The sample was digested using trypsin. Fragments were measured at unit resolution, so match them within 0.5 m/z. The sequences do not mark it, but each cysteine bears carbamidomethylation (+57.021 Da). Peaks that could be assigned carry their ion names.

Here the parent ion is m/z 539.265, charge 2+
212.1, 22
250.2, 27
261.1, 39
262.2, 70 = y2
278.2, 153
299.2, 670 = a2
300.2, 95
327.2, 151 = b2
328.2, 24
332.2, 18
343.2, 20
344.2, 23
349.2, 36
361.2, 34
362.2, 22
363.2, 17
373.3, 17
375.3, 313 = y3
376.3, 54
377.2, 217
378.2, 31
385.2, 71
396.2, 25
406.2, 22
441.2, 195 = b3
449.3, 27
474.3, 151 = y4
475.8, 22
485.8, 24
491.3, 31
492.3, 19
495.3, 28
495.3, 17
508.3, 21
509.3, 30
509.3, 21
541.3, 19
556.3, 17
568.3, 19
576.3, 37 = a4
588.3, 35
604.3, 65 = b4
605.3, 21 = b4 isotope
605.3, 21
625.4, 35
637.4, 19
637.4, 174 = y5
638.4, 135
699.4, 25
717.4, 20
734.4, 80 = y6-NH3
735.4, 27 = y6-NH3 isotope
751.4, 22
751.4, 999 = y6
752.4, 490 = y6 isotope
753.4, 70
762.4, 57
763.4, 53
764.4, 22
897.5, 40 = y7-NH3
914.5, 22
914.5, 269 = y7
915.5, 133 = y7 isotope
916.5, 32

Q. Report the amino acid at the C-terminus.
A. Lysine, written K.

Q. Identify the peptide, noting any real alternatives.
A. YYNYVIDK
P(correct): 99%